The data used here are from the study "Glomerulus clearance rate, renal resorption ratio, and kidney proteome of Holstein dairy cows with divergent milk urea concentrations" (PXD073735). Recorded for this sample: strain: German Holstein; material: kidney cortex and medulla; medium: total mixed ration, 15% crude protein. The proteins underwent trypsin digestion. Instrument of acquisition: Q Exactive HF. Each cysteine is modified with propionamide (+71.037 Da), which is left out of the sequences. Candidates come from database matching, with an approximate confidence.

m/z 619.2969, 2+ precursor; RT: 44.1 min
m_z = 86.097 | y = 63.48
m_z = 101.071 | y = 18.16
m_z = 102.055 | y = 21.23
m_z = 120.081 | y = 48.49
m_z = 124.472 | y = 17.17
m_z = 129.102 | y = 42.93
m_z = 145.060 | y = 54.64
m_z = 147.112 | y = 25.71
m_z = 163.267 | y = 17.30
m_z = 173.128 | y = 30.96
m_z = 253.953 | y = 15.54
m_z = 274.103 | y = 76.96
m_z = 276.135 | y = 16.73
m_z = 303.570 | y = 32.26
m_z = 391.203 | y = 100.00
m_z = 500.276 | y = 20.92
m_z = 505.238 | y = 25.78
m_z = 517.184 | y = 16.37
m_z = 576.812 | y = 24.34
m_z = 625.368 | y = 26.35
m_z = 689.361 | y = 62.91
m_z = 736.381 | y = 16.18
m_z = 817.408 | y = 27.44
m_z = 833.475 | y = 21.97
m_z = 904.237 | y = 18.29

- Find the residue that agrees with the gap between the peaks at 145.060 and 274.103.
  The step is 129.043; glutamate (E) has residue mass 129.043 and matches it.

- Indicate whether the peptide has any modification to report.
  Yes: oxidation on M10.

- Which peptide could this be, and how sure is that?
  SGEFQALNPM[+15.9949]K (good, 95%)

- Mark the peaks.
  86.097	immonium L/I
101.071	immonium Q
102.055	immonium E
120.081	immonium F
129.102	y1-H2O
145.060	b2
147.112	y1
274.103	b3
276.135	y2-H2O
391.203	y3
505.238	y4
625.368	y6-CH4SO
689.361	y6
817.408	y7

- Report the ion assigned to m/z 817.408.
  The m/z 817.408 peak is y7, meaning the last 7 residues (QALNPMK), charge 1+.

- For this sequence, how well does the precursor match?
  The calculated m/z is 619.2977, so the error is -1.3 ppm.

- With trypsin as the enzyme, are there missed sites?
  Zero.

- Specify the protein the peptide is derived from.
  Maleylacetoacetate isomerase (GSTZ1, A0AAA9TXU3), residues 166 to 176.